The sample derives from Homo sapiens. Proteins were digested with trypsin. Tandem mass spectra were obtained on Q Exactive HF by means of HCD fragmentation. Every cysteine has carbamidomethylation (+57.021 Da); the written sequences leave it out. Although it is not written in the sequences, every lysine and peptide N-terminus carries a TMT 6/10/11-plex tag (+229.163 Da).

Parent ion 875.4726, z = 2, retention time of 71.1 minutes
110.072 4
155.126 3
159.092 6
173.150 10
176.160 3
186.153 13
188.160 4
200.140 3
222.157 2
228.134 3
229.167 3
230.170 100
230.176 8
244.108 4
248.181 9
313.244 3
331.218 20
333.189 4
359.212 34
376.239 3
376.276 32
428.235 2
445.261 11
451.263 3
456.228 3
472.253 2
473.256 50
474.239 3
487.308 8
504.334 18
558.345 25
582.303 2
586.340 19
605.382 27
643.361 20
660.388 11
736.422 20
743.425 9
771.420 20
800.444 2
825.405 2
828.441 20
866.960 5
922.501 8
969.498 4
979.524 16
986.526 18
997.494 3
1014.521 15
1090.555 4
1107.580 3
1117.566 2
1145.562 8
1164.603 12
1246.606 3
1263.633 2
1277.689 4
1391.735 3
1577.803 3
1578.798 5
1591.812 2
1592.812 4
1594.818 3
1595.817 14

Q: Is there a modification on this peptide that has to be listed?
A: None.

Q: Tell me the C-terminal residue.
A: Lysine, symbol K.

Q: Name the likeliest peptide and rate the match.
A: ENLGQGWMTQK
Match confidence: 0.99
Runners-up: none

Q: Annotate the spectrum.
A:
376.276: y1
504.334: y2
605.382: y3
736.422: y4
922.501: y5
979.524: y6
1107.580: y7
1164.603: y8
1277.689: y9
1391.735: y10
359.212: b1
473.256: b2
586.340: b3
643.361: b4
771.420: b5
828.441: b6
1014.521: b7
1145.562: b8
1246.606: b9
487.308: y2-NH3
1090.555: y7-NH3
456.228: b2-NH3
997.494: b7-NH3
331.218: a1
445.261: a2
558.345: a3
743.425: a5
800.444: a6
986.526: a7
1117.566: a8
866.960: prec-NH3^2+
200.140: internal NL-CO
228.134: internal NL
244.108: internal GW
159.092: imm. W
230.170: cleaved tag

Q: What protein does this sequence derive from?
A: Epoxide hydrolase 1 (EPHX1, P07099), residues 376 to 386.